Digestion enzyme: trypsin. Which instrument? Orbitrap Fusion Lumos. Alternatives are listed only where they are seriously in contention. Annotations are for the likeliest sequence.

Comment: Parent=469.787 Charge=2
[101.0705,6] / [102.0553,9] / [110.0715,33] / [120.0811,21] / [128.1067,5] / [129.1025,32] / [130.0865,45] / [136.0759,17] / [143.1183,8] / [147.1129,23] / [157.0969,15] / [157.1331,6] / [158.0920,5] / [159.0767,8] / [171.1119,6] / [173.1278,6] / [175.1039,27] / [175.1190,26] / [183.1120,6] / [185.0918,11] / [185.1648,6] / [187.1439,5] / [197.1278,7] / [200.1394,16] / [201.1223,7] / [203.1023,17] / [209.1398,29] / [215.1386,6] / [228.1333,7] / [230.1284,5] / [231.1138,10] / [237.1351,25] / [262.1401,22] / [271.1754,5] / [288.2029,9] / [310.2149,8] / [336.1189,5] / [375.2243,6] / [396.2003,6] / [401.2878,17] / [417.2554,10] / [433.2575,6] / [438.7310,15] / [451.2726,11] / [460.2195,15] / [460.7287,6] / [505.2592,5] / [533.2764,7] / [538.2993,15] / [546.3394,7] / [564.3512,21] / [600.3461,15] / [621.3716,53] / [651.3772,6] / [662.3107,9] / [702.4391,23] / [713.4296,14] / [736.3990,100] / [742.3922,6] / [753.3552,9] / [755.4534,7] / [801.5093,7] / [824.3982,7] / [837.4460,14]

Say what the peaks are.
- y_1-NH3, 130.0865
- immonium H, 110.0715
- y_1-H2O, 129.1025
- a_2, 209.1398
- b_2, 237.1351
- y_1, 147.1129
- y_6, 702.4391
- y_2, 262.1401
- b_5, 564.3512
- y_7, 801.5093
- b_5-H2O, 546.3394
- b_4-H2O, 433.2575
- y_3, 375.2243

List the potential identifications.
1. HVLTLIDK [99%]

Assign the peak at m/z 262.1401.
m/z: 262.1401 | Ion: y_2 | Description: the last 2 residues (DK), charge 1+

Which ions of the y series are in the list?
y1, y2, y3, y6 and y7.

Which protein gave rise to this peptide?
UPF0231 protein VC_0605 (VC_0605, Q9KUB7), residues 42 to 49.

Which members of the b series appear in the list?
b2 and b5.